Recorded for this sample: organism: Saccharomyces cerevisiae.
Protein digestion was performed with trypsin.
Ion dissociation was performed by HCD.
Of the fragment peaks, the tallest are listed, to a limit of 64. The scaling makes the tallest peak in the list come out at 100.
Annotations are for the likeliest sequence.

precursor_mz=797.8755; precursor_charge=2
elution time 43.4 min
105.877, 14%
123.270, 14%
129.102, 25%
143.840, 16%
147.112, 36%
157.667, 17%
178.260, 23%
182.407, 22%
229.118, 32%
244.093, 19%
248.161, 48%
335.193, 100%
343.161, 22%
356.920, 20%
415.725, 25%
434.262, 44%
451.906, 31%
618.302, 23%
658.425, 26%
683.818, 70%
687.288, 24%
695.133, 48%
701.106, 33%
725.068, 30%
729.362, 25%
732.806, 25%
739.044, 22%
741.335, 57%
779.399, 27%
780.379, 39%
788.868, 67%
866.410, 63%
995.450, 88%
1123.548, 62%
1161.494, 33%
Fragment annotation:
y(1) +K: 147.11
y(2) +T: 248.16
y(3) +S: 335.19
y(4) +V: 434.26
y(8): 866.41
y(9) +E: 995.45
y(10) +K: 1123.55
y(12)^2 +NE: 683.82
y(13)^2 +D: 741.34
b(2) +ID: 229.12
b(3) +N: 343.16
b(10): 1161.49
y(1)-H2O: 129.10
p-H2O^2: 788.87
int NE: 244.09
Proposed peptide: IDNEKEDTSEVSTK
P(correct): 99%
Also possible: n/a
Calculated monoisotopic mass: 1593.7370 Da; Error: -0.3 ppm; Bond coverage: 10 of 13; Neutral mass: 1593.736 Da; Order not shown by the fragments: D7-E10